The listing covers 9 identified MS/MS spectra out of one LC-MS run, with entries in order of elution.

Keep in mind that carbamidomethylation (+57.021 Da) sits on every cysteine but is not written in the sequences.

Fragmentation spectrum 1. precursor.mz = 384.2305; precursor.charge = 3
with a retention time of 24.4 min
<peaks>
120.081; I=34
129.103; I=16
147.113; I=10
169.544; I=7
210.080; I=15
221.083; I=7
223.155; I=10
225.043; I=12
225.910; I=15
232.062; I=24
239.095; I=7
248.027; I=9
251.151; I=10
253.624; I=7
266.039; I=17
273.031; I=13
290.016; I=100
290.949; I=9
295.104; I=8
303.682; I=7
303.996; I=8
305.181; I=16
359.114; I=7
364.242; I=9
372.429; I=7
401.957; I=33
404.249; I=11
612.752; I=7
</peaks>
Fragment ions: 147.113 y1 +K | 305.181 y3 +TG | 404.249 y4 +V | 251.151 b2 +IH | 129.103 y1-H2O | 223.155 a2 | 120.081 immonium F
Call: IHLHFVVTGK
Certainty: good
Competing matches: none close
Elemental formula: C55H87N15O12
Backbone bonds with an ion: 4 of 9
Neutral mass: 1149.670 Da
Residues the ladder does not order: I1-H2, L3-V6, T8-G9

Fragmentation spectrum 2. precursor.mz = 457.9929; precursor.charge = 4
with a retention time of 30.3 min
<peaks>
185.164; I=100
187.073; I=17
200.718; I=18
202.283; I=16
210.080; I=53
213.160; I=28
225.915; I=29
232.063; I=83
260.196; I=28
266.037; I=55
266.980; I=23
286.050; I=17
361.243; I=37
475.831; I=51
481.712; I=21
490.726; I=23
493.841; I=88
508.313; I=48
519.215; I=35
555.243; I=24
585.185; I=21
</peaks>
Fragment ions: 260.196 y2 +IK | 361.243 y3 +T | 508.313 y4 +F | 213.160 b2 +LV | 185.164 a2 | 519.215 int(PM(ox)HH)
Call: LVPM(ox)HHIFGSGEFTIK
Certainty: good
Competing matches: none close
Elemental formula: C85H129N21O22S
Backbone bonds with an ion: 4 of 15
Neutral mass: 1827.942 Da
Residues the ladder does not order: L1-V2, P3-E12, I15-K16

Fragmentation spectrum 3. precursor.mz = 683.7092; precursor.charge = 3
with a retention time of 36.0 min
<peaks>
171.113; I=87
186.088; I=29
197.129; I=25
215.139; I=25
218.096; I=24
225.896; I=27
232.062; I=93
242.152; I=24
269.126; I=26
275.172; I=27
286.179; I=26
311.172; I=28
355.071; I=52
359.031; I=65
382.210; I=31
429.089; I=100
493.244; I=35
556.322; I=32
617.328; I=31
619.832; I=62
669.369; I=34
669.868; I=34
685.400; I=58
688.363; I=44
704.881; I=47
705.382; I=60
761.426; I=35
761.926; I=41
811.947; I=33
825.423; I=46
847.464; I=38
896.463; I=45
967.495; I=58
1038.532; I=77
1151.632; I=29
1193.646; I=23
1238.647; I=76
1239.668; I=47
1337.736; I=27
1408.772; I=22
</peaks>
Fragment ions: 275.172 y2 +QK | 617.328 y6 | 688.363 y7 +A | 825.423 y8 +H | 896.463 y9 +A | 967.495 y10 +A | 1038.532 y11 +A | 1151.632 y12 +L | 1238.647 y13 +S | 619.832 y13^2+ | 1337.736 y14 +V | 669.369 y14^2+ | 1408.772 y15 +A | 704.881 y15^2+ | 761.426 y16^2+ +L | 811.947 y17^2+ +T | 847.464 y18^2+ +A | 171.113 b2 +LG | 242.152 b3 +A | 186.088 int(AN) | 197.129 int(TL-H2O) | 215.139 int(TL) | 286.179 int(ATL) | 669.868 y14^2+ 13C | 705.382 y15^2+ 13C | 761.926 y16^2+ 13C
Call: LGANATLAVSLAAAHAAAAEQK
Certainty: firm
Competing matches: none close
Elemental formula: C88H149N27O29
Backbone bonds with an ion: 16 of 21
Neutral mass: 2048.106 Da
Residues the ladder does not order: L1-G2, A17-E20, Q21-K22

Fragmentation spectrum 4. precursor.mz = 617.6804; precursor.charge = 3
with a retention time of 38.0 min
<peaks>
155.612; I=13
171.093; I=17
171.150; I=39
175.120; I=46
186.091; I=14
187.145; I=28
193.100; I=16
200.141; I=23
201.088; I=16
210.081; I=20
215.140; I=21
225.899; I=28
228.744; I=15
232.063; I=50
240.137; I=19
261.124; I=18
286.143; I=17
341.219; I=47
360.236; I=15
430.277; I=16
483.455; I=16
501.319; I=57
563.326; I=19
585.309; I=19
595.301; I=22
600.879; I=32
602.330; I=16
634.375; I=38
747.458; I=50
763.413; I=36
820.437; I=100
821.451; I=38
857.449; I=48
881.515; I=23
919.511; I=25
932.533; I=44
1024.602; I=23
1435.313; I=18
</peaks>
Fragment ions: 175.120 y1 +R | 430.277 y4 +AAI | 501.319 y5 +A | 763.413 y7 +FD | 820.437 y8 +G | 919.511 y9 +V | 563.326 b6 | 634.375 b7 +A | 747.458 b8 +I | 932.533 b10 +GQ | 881.515 y18-H2O^2+
Call: AGIIHAAIGQVGFDAAAIR
Certainty: firm
Competing matches: none close
Elemental formula: C83H135N25O23
Backbone bonds with an ion: 9 of 18
Neutral mass: 1850.019 Da
Residues the ladder does not order: A1-A6, G9-Q10, F13-D14, A16-I18

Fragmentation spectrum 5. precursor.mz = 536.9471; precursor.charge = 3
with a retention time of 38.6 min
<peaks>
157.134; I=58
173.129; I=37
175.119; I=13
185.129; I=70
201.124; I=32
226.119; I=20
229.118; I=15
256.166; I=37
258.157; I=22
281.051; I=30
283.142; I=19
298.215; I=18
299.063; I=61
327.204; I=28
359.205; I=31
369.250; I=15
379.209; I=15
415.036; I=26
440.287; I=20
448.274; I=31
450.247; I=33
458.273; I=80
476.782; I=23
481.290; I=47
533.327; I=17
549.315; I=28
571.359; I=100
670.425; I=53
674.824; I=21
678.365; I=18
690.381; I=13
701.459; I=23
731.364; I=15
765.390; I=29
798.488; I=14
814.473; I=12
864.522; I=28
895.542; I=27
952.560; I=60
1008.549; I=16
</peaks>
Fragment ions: 175.119 y1 +R | 379.209 y3 +FG | 450.247 y4 +A | 549.315 y5 +V | 678.365 y6 +E | 765.390 y7 +S | 201.124 b2 +TV | 731.364 b8 | 173.129 a2
Call: TVSGSAVELSEVAFGR
Certainty: firm
Competing matches: none close
Elemental formula: C69H113N19O25
Backbone bonds with an ion: 8 of 15
Neutral mass: 1607.819 Da
Residues the ladder does not order: T1-V2, S3-E8, F14-G15

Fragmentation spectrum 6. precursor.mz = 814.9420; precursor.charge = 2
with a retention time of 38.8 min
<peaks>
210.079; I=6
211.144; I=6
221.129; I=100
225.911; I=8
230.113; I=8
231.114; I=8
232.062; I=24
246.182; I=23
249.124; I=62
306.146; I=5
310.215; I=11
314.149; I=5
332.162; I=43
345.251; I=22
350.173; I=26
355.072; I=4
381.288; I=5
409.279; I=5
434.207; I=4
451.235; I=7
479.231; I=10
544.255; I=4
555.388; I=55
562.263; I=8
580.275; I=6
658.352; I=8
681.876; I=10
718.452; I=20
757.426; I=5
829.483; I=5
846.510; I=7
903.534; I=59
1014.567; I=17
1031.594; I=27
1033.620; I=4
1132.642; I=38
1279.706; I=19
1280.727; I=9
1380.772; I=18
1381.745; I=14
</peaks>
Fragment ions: 246.182 y2 +VK | 345.251 y3 +V | 555.388 y5 +PI | 718.452 y6 +Y | 846.510 y7 +Q | 903.534 y8 +G | 1031.594 y9 +Q | 1132.642 y10 +T | 1279.706 y11 +F | 249.124 b2 +TF | 350.173 b3 +T | 829.483 y7-NH3 | 1014.567 y9-NH3 | 681.876 y12-H2O^2+ | 231.114 b2-H2O | 332.162 b3-H2O | 479.231 b4-H2O | 580.275 b5-H2O | 221.129 a2 | 211.144 int(PI) | 230.113 int(TQ) | 310.215 int(PIV) | 314.149 int(QGQ) | 434.207 int(FTQG)
Call: TFTFTQGQYPIVVK
Certainty: firm
Competing matches: none close
Elemental formula: C78H117N17O21
Backbone bonds with an ion: 10 of 13
Neutral mass: 1627.869 Da
Residues the ladder does not order: T1-F2, P10-I11, V13-K14

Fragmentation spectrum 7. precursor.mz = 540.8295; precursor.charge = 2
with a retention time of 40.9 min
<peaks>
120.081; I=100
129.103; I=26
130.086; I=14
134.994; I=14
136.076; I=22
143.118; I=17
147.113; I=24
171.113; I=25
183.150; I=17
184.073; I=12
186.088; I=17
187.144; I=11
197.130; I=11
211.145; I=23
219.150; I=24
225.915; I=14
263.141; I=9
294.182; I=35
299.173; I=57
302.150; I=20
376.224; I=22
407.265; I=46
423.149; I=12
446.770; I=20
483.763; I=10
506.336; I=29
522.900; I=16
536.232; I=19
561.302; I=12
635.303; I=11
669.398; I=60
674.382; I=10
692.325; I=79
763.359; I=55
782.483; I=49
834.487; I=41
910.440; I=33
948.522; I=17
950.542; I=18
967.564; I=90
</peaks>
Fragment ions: 147.113 y1 +K | 294.182 y2 +F | 407.265 y3 +L | 506.336 y4 +V | 669.398 y5 +Y | 782.483 y6 +I | 967.564 y8 +GQ | 171.113 b2 +IG | 299.173 b3 +Q | 674.382 b6 +IYV | 129.103 y1-H2O | 130.086 y1-NH3 | 950.542 y8-NH3 | 143.118 a2 | 186.088 int(GQ) | 263.141 int(YV) | 376.224 int(IYV) | 120.081 immonium F | 136.076 immonium Y
Call: IGQIYVLFK
Certainty: firm
Competing matches: none close
Elemental formula: C54H85N11O12
Backbone bonds with an ion: 8 of 8
Neutral mass: 1079.644 Da
Residues the ladder does not order: none

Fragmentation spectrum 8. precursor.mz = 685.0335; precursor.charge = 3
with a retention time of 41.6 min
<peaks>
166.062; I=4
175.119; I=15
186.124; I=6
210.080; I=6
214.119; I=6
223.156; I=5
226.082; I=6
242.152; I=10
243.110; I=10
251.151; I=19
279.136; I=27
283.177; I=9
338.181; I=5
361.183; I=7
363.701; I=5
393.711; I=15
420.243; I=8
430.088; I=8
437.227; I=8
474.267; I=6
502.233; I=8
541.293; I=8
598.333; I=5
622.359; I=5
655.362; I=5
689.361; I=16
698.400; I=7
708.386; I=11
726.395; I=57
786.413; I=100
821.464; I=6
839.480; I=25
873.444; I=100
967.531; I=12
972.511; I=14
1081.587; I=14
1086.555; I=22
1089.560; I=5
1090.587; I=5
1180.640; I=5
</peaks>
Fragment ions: 175.119 y1 +R | 361.183 y3 +AD | 474.267 y4 +L | 689.361 y6 +SQ | 786.413 y7 +P | 393.711 y7^2+ | 873.444 y8 +S | 437.227 y8^2+ | 972.511 y9 +V | 1086.555 y10 +N | 251.151 b2 +LH | 338.181 b3 +S | 598.333 b5 +IF | 655.362 b6 +G | 726.395 b7 +A | 363.701 b7^2+ | 839.480 b8 +L | 420.243 b8^2+ | 967.531 b9 +Q | 1081.587 b10 +N | 541.293 b10^2+ | 1180.640 b11 +V | 708.386 b7-H2O | 821.464 b8-H2O | 223.156 a2 | 698.400 a7 | 186.124 int(NV-CO) | 214.119 int(NV) | 242.152 int(LQ) | 243.110 int(QN)
Call: LHSIFGALQNVSPSQLADR
Certainty: firm
Competing matches: none close
Elemental formula: C90H145N27O28
Backbone bonds with an ion: 14 of 18
Neutral mass: 2052.079 Da
Residues the ladder does not order: L1-H2, I4-F5, S14-Q15, A17-D18

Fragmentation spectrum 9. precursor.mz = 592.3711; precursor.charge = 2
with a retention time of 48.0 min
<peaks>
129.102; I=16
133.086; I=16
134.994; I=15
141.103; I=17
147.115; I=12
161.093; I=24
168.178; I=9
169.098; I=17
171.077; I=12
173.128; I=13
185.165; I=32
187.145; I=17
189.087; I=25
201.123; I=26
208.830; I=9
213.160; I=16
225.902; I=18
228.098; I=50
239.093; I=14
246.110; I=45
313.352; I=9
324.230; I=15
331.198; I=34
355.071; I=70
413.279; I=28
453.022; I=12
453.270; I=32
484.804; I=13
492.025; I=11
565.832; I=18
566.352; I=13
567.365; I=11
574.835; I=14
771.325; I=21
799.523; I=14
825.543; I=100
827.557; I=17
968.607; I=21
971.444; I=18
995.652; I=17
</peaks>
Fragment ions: 147.115 y1 +K | 825.543 y7 | 413.279 y7^2+ | 995.652 y9 +GL | 189.087 b2 +TS | 246.110 b3 +G | 129.102 y1-H2O | 171.077 b2-H2O | 228.098 b3-H2O | 161.093 a2 | 324.230 int(LPL) | 453.270 int(PLIE)
Call: TSGLPLIEILK
Certainty: good
Competing matches: none close
Elemental formula: C55H98N12O16
Backbone bonds with an ion: 4 of 10
Neutral mass: 1182.728 Da
Residues the ladder does not order: T1-S2, P5-L10

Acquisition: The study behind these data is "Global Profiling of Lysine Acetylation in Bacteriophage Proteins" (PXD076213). The study profiles lysine acetylation across the proteome of the Acinetobacter baumannii phage vB_AbaM_DLP3. It compares purified phage particles with phage-infected host cells sampled 15 minutes after infection, and tests several protein solubilisation methods (urea, RapiGest, deoxycholate) to improve coverage. Enzymatic digestion was performed using trypsin. Data were collected with HCD fragmentation on Q Exactive HF.